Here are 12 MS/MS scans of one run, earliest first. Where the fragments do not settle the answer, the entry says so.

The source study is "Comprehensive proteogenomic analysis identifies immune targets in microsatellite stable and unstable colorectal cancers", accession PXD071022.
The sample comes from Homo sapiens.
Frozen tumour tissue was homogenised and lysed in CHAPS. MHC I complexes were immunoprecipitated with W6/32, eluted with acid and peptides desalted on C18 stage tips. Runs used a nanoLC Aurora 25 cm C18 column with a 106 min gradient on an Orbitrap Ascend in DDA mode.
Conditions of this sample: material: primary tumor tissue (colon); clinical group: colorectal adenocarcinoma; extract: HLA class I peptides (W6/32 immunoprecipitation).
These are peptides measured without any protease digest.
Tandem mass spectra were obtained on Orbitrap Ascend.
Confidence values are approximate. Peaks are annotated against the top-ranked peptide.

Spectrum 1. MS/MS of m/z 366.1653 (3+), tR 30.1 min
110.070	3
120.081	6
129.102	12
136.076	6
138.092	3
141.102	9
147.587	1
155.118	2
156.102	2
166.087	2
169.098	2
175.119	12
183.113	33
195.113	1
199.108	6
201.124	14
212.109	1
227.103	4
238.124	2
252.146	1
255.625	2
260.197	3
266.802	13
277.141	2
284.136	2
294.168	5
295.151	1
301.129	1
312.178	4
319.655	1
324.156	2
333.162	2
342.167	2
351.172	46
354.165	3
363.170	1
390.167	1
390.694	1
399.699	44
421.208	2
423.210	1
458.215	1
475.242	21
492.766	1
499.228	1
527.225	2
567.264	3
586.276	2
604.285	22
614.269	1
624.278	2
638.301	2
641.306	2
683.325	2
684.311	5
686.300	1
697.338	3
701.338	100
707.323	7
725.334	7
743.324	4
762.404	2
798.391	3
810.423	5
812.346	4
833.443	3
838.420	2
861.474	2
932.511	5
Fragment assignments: 166.087 is y1 +F | 354.165 is y3 +ST | 294.168 is b2 +HR | 147.587 is b2++ | 686.300 is b6 | 743.324 is b7 +G | 277.141 is b2-NH3 | 812.346 is b8-H2O | 110.070 is imm. H | 120.081 is imm. F | 136.076 is imm. Y
Best match: HRYGDGGSTF (high)
Probable co-eluting peptide: EVAPPEYHR (3+, m/z 366.52): 175.119 is y1 | 312.178 is y2 | 475.242 is y3 | 604.285 is y4 | 701.338 is y5 | 798.391 is y6

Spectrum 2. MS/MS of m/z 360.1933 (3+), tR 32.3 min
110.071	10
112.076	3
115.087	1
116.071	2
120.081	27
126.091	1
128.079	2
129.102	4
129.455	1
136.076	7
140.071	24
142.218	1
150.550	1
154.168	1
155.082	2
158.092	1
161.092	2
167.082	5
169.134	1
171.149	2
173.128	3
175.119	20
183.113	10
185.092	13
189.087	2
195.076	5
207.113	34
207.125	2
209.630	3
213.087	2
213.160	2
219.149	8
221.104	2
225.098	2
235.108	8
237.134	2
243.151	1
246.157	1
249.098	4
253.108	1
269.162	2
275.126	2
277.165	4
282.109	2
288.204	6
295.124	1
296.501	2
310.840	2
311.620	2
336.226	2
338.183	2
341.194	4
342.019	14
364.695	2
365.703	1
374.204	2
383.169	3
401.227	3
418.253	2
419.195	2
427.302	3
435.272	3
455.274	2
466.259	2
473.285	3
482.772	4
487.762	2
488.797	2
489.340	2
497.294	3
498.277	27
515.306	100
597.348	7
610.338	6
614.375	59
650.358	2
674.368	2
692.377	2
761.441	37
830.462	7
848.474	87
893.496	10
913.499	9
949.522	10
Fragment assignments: 175.119 is y1 +R | 418.253 is y3 +SR | 209.630 is y3++ | 515.306 is y4 +P | 614.375 is y5 +V | 761.441 is y6 +F | 848.474 is y7 +S | 949.522 is y8 +T | 158.092 is y1-NH3 | 401.227 is y3-NH3 | 497.294 is y4-H2O | 498.277 is y4-NH3 | 597.348 is y5-NH3 | 830.462 is y7-H2O | 466.259 is y8-H2O++ | 213.087 is b2-H2O | 161.092 is internal-TS-CO | 167.082 is internal-PS-H2O | 185.092 is internal-PS | 189.087 is internal-TS | 207.113 is internal-SF-CO | 235.108 is internal-SF | 341.194 is internal-PSR | 120.081 is imm. F
Best match: ETSFVPSRR (very high)

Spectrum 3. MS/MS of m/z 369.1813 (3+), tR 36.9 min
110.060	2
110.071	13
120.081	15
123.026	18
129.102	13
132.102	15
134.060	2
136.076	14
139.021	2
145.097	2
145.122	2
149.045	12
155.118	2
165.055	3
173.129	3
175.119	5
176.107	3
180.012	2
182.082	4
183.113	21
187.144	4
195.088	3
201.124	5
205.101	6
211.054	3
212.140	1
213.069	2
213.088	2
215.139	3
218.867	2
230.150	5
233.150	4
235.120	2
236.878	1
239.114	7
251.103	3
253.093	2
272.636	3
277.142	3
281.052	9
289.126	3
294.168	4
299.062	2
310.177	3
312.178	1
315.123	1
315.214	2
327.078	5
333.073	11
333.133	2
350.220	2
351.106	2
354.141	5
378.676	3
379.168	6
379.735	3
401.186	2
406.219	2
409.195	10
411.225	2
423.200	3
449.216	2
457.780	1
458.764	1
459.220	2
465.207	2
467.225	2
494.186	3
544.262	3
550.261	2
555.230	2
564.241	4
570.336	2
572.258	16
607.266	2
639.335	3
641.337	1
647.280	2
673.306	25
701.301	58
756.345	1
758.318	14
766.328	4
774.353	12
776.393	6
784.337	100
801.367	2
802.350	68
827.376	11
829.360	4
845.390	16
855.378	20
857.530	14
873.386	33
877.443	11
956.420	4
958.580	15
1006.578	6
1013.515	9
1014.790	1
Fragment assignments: 132.102 is y1 +L | 233.150 is y2 +T | 294.168 is b2 +HR | 409.195 is b3 +D | 205.101 is b3++ | 572.258 is b4 +Y | 701.301 is b5 +E | 802.350 is b6 +T | 873.386 is b7 +A | 215.139 is y2-H2O | 277.142 is b2-NH3 | 555.230 is b4-NH3 | 784.337 is b6-H2O | 855.378 is b7-H2O | 956.420 is b8-H2O | 544.262 is a4 | 673.306 is a5 | 774.353 is a6 | 845.390 is a7 | 564.241 is internal-RDYE | 110.071 is imm. H | 136.076 is imm. Y
Best match: HRDYETATL (very high)
Probable co-eluting peptide: EVTHDITKY (3+, m/z 369.19): 182.082 is y1 | 310.177 is y2 | 411.225 is y3 | 467.225 is b4 | 639.335 is y5 | 776.393 is y6 | 877.443 is y7

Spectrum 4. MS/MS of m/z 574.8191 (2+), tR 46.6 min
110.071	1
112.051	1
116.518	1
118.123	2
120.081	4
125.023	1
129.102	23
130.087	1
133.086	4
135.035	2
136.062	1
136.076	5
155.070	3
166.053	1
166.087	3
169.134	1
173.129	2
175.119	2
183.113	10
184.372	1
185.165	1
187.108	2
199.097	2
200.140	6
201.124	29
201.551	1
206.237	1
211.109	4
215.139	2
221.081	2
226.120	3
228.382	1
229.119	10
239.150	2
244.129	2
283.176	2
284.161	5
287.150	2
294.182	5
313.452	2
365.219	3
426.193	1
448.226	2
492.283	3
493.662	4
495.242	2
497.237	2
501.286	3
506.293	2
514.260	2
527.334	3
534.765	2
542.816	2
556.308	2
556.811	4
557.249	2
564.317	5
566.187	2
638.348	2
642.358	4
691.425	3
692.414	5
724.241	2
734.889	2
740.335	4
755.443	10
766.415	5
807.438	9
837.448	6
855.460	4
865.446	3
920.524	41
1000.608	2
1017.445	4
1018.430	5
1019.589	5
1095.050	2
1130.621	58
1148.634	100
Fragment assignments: 166.087 is y1 +F | 294.182 is y2 +K | 365.219 is y3 +A | 564.317 is y5 +AQ | 692.414 is y6 +K | 807.438 is y7 +D | 920.524 is y8 +L | 1019.589 is y9 +V | 229.119 is b2 +EV | 855.460 is b8 | 492.283 is b9++ +K | 211.109 is b2-H2O | 284.161 is b5-H2O++ | 638.348 is b6-H2O | 766.415 is b7-H2O | 837.448 is b8-H2O | 201.124 is a2 | 1148.634 is precursor | 120.081 is imm. F
Best match: EVLDKAQAKF (very high)

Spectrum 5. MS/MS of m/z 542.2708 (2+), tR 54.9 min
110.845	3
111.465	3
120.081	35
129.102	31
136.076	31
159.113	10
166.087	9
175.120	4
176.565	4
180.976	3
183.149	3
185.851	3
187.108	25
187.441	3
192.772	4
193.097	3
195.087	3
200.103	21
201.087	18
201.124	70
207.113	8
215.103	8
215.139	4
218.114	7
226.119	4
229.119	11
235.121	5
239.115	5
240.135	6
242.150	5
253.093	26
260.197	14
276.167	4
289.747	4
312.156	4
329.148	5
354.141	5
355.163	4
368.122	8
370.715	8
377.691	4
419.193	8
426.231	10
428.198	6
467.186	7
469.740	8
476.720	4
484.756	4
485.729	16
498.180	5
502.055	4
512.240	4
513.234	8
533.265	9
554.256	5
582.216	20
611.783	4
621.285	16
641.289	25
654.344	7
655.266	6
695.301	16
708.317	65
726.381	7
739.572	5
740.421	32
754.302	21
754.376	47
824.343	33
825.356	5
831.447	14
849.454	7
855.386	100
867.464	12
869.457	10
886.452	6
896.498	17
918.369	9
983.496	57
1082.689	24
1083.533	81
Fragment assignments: 260.197 is y2 +KI | 831.447 is y7 | 484.756 is y8++ +H | 253.093 is b2 +DH | 368.122 is b3 +D | 467.186 is b4 +V | 582.216 is b5 +D | 695.301 is b6 +L | 824.343 is b7 +E | 476.720 is b8++ +K | 533.265 is precursor-H2O++ | 1083.533 is precursor
Best match: DHDVDLEKI (high)

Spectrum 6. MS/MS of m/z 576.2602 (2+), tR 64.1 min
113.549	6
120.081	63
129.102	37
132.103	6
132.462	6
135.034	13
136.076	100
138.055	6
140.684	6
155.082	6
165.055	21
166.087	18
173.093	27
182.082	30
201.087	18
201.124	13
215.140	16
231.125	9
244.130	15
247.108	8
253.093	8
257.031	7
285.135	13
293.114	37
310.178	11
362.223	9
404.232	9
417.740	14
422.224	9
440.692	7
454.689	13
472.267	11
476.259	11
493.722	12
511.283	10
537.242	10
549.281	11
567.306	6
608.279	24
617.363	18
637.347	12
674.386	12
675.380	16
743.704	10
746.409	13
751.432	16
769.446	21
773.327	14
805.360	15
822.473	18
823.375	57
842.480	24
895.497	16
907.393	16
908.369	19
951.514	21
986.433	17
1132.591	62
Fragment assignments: 166.087 is y1 +F | 253.093 is b2 +DH | 537.242 is b5 +ING | 608.279 is b6 +A | 823.375 is b8 +TN | 986.433 is b9 +Y | 493.722 is b9++ | 805.360 is b8-H2O | 120.081 is imm. F | 136.076 is imm. Y
Best match: DHINGATNYF (very high)

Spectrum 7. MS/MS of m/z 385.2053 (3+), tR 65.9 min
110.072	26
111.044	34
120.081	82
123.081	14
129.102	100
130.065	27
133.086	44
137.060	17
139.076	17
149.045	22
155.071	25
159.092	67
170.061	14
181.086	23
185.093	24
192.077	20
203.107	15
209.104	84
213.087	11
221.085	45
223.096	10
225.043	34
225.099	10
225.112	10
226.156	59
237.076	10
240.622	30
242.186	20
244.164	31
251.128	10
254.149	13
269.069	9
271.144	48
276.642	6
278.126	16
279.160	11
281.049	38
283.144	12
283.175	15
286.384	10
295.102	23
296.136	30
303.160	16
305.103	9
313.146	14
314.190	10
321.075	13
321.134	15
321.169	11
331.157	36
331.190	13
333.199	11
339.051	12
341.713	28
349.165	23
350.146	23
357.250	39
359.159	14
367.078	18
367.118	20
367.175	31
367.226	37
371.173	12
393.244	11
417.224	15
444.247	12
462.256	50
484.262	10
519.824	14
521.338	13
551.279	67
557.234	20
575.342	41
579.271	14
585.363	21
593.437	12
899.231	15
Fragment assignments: 462.256 is y4 | 575.342 is y5 +L | 209.104 is b2 +AH | 296.136 is b3 +S | 579.271 is b5 +PW | 444.247 is y4-H2O | 278.126 is b3-H2O | 551.279 is a5 | 110.072 is imm. H | 159.092 is imm. W
Best match: AHSPWLKDSL (high)

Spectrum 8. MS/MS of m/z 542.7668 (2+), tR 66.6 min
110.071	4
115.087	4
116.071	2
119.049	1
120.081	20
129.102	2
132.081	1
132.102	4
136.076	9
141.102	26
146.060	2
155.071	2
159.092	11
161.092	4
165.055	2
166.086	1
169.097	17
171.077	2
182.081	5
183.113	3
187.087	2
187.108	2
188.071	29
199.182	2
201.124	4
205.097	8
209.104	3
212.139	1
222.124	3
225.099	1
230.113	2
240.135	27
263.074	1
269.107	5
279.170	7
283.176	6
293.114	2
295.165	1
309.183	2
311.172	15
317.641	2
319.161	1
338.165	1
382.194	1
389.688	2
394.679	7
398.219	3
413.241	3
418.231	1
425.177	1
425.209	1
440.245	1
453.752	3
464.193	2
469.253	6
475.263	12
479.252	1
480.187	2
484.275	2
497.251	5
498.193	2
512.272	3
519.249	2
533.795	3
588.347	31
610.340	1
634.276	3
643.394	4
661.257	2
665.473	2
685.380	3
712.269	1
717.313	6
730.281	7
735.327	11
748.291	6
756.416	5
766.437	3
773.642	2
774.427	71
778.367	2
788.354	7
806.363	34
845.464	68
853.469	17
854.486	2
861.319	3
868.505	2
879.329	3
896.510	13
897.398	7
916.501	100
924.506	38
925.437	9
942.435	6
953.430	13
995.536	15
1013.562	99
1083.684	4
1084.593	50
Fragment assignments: 132.102 is y1 +I | 279.170 is y2 +F | 269.107 is b2 +MH | 382.194 is b3 +L | 519.249 is b4 +H | 634.276 is b5 +D | 317.641 is b5++ | 735.327 is b6 +T | 806.363 is b7 +A | 953.430 is b8 +F | 717.313 is b6-H2O | 788.354 is b7-H2O | 394.679 is b7-H2O++ | 778.367 is a7 | 925.437 is a8 | 110.071 is imm. H | 120.081 is imm. F
Best match: MHLHDTAFI (high)
Probable co-eluting peptide: APAAWLRSAAA (2+, m/z 542.80): 161.092 is y2 | 169.097 is b2 | 240.135 is b3 | 311.172 is b4 | 319.161 is y4 | 475.263 is y5 | 497.251 is b5 | 588.347 is y6 | 766.437 is b7 | 774.427 is y7 | 845.464 is y8 | 853.469 is b8 | 916.501 is y9 | 924.506 is b9

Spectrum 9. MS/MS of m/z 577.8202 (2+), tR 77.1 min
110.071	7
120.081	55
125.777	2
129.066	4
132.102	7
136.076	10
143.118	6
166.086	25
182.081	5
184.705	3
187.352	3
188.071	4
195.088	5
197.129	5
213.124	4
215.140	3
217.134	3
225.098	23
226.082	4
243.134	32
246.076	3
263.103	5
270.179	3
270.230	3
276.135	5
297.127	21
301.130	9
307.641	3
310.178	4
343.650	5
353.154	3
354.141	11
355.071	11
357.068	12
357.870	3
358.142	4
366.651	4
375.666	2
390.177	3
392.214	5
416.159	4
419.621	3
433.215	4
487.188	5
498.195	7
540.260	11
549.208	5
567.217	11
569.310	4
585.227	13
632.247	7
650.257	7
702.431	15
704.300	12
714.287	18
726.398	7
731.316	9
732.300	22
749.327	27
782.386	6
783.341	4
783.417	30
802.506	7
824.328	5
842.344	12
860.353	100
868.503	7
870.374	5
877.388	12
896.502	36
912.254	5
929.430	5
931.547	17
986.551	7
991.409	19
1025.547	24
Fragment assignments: 166.086 is y1 +F | 702.431 is y6 | 225.098 is b2 +SH | 354.141 is b3 +E | 569.310 is precursor-NH3++ | 110.071 is imm. H | 120.081 is imm. F
Best match: SHEVPLRIGF (moderate)
Probable co-eluting peptide: SHEGSSFQMF (2+, m/z 578.74): 297.127 is y2 | 498.195 is b5 | 585.227 is b6 | 732.300 is b7 | 860.353 is b8

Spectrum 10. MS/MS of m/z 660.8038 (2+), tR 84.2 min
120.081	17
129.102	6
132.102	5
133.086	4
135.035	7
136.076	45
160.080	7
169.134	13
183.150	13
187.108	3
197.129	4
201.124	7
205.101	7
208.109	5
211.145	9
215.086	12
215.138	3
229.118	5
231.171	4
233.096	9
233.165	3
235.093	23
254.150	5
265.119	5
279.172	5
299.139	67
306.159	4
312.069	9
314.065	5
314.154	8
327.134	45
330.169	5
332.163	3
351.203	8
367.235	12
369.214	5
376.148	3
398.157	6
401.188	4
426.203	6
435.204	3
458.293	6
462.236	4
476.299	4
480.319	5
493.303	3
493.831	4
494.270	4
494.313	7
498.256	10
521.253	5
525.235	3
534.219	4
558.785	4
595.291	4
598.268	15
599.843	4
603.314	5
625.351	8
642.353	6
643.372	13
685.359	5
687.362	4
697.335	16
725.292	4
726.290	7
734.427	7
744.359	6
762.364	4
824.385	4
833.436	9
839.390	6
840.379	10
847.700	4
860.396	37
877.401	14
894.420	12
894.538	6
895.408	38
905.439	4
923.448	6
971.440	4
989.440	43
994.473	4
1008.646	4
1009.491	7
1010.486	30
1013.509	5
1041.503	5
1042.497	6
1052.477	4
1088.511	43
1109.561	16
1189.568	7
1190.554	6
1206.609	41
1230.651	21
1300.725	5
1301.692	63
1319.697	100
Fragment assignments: 306.159 is y2 +RM | 435.204 is y3 +E | 598.268 is y4 +Y | 697.335 is y5 +V | 860.396 is y6 +Y | 989.440 is y7 +E | 1088.511 is y8 +V | 1189.568 is y9 +T | 233.096 is b2 +MT | 332.163 is b3 +V | 971.440 is y7-H2O | 215.086 is b2-H2O | 314.154 is b3-H2O | 205.101 is a2 | 330.169 is internal-TVE | 426.203 is internal-YVY | 136.076 is imm. Y
Best match: MTVEYVYERM (very high)

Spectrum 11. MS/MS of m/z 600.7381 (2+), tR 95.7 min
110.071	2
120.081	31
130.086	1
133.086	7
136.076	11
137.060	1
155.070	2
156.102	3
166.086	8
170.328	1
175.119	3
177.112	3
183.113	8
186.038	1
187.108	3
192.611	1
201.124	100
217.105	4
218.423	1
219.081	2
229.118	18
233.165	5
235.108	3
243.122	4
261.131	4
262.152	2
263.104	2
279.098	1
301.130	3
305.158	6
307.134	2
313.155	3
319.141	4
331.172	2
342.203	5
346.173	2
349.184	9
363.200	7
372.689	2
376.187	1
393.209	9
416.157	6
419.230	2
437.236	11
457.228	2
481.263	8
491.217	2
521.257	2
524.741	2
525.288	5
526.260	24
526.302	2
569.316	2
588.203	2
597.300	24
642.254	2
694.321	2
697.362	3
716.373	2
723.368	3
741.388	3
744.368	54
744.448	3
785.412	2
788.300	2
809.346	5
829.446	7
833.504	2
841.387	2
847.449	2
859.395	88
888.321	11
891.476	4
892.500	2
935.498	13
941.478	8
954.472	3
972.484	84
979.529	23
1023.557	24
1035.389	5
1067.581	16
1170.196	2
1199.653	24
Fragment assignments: 166.086 is y1 +F | 313.155 is y2 +F | 301.130 is b2 +YH | 416.157 is b3 +D | 642.254 is b5 +PE | 888.321 is b7 +MD | 1035.389 is b8 +F | 110.071 is imm. H | 120.081 is imm. F | 136.076 is imm. Y
Best match: YHDPEMDFF (high)
Probable co-eluting peptide: DILDFAYTSR (2+, m/z 600.80): 175.119 is y1 | 229.118 is b2 | 262.152 is y2 | 342.203 is b3 | 363.200 is y3 | 457.228 is b4 | 526.260 is y4 | 597.300 is y5 | 744.368 is y6 | 859.395 is y7 | 972.484 is y8

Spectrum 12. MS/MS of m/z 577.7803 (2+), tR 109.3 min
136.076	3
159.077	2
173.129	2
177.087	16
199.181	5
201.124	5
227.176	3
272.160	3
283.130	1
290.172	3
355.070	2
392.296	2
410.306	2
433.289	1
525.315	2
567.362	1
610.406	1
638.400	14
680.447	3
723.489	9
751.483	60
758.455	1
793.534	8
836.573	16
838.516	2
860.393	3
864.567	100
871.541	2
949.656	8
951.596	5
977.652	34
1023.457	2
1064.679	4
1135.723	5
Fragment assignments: 860.393 is b7 | 1023.457 is b8 +Y | 136.076 is imm. Y
Best match: IHFFGEEYL (low)
Probable co-eluting peptide: APRTVLLLLSA (2+, m/z 577.37): 177.087 is y2 | 290.172 is y3 | 525.315 is b5 | 638.400 is b6 | 751.483 is b7 | 864.567 is b8 | 977.652 is b9 | 1064.679 is b10